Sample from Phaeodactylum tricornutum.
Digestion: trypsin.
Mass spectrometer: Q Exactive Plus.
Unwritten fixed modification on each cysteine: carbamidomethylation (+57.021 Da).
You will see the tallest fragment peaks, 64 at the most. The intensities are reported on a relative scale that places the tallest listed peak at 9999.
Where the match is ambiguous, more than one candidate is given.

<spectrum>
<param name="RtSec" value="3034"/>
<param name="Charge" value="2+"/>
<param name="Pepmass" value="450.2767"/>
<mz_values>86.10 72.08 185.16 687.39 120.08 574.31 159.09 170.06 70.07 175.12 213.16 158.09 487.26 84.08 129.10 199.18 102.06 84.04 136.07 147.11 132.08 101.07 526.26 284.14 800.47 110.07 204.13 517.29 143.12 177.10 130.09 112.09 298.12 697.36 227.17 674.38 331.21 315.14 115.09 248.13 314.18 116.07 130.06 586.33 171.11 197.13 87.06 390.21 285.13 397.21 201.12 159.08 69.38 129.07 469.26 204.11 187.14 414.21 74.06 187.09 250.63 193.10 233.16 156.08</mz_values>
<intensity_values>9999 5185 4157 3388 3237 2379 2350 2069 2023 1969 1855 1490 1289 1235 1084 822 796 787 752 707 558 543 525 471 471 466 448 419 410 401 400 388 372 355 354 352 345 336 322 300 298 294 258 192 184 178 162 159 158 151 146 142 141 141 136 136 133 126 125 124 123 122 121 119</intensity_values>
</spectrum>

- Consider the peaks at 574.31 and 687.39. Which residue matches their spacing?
  Gap: 113.08 | Match: leucine or isoleucine (L/I) | Residue mass: 113.08

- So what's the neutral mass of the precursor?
  (m/z − 1.00728) × 2 = 898.539 Da.

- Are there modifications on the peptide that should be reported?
  No, there is none to report.

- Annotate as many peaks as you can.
  72.08: Imm-V | 86.10: Imm-L/I | 112.09: Imm-R-NH3 | 143.12: LG-CO internal | 158.09: y1-NH3 | 159.09: Imm-W | 171.11: LG internal | 175.12: y1 | 185.16: a2 | 199.18: LL-CO internal | 213.16: b2 | 227.17: LL internal | 250.63: y4-NH3++ | 314.18: y3-NH3 | 331.21: y3 | 414.21: LGWG internal | 517.29: y4 | 574.31: y5 | 687.39: y6 | 800.47: y7

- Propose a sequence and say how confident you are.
  - VLLGWGVR | high, 99%

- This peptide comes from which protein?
  THIF-type NAD/FAD binding fold domain-containing protein (PTTT1_LOCUS737, A0A8J9SWX4), residues 93 to 100.

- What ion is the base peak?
  m/z 86.10 is identified as Imm-L/I, representing the immonium ion of leucine or isoleucine.

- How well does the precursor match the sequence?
  The theoretical m/z is 450.2767, which gives an error of 0.0 ppm.